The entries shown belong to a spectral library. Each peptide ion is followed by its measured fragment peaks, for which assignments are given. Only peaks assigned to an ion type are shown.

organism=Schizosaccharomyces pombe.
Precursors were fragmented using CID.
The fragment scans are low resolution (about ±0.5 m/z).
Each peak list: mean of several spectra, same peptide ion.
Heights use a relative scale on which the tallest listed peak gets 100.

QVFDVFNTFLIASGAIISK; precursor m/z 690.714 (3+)
• 234.20,12 <y(2)>
• 347.30,36 <y(3)>
• 460.40,28 <y(4)>
• 531.50,17 <y(5)>
• 571.40,17 <y(6)-17 or b(5)-18>
• 572.30,18 <b(5)-17>
• 588.40,100 <y(6)>
• 606.50,27 <b(10)^2>
• 663.00,58 <b(11)^2>
• 675.50,56 <y(7)>
• 676.60,22 <y(7) isotope>
• 698.40,32 <b(12)^2>
• 741.70,89 <y(14)^2>
• 746.50,45 <y(8)>
• 747.50,15 <y(8) isotope>
• 761.40,27 <b(14)-18^2>
• 806.10,77 <b(15)^2>
• 862.60,99 <b(16)^2>
• 913.20,16 <y(17)-18^2>
• 918.90,97 <b(17)^2>
• 922.10,15 <y(17)^2>
• 962.70,47 <b(18)^2>
• 1098.50,13 <b(9)>
• 1211.60,31 <b(10)>
Estimated probability: 99%

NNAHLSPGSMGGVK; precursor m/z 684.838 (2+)
• 283.20,4 <b(3)-17>
• 300.10,10 <b(3)>
• 409.20,14 <a(4)>
• 420.20,11 <b(4)-17>
• 522.30,7 <a(5)>
• 526.20,10 <y(11)-18^2>
• 532.40,4 <b(5)-18>
• 533.30,14 <b(5)-17>
• 535.50,24 <y(11)^2>
• 550.20,40 <b(5)>
• 551.20,8 <b(5) isotope>
• 570.70,10 <y(12)^2>
• 578.30,4 <y(6)>
• 619.30,47 <b(6)-18>
• 628.30,10 <y(13)^2>
• 635.20,6 <y(7)>
• 637.20,29 <b(6)>
• 638.20,9 <b(6) isotope>
• 732.40,70 <y(8)>
• 733.40,24 <y(8) isotope>
• 819.50,100 <y(9)>
• 914.50,5 <y(10)-18>
• 932.40,56 <y(10)>
• 933.30,23 <y(10) isotope>
• 1069.40,25 <y(11)>
• 1070.40,14 <y(11) isotope>
• 1140.40,6 <y(12)>
• 1222.40,6 <b(13)>
• 1223.40,4 <b(13) isotope>
Estimated probability: 99%

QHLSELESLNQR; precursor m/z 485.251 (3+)
• 303.20,15 <y(2)>
• 354.90,11 <b(6)^2>
• 373.90,5 <y(6)^2>
• 410.20,19 <b(7)-18^2>
• 417.20,100 <y(3)>
• 418.40,11 <y(3) isotope>
• 419.10,31 <b(7)^2>
• 430.30,6 <y(7)^2>
• 510.50,34 <b(9)-18^2>
• 519.20,18 <b(9)^2>
• 530.30,18 <y(4)>
• 576.60,16 <b(10)^2>
• 617.30,53 <y(5)>
• 618.40,9 <y(5) isotope>
• 640.40,6 <b(11)^2>
• 746.50,7 <y(6)>
• 837.40,11 <b(7)>
Estimated probability: 99%

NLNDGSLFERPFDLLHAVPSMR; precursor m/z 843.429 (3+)
• 399.20,23 <y(7)^2>
• 490.30,22 <y(4)>
• 512.30,29 <y(9)^2>
• 589.40,31 <y(5)>
• 660.40,44 <y(6)>
• 691.60,49 <y(18)^3 or y(12)^2>
• 767.90,35 <y(20)^3>
• 769.90,18 <y(13)^2>
• 785.50,26 <b(21)^3>
• 797.30,35 <y(7)>
• 801.10,17 <b(14)-18^2>
• 833.50,14 <a(8)>
• 907.80,32 <y(15)^2>
• 935.00,41 <b(16)^2>
• 964.60,11 <y(16)^2>
• 970.50,45 <b(17)^2>
• 1011.20,13 <b(18)-18^2>
• 1019.90,42 <b(18)^2>
• 1036.60,50 <y(18)^2>
• 1094.00,26 <y(19)^2>
• 1151.10,100 <y(20)^2>
• 1505.60,22 <b(13)>
• 1506.50,13 <b(13) isotope>
Estimated probability: 99%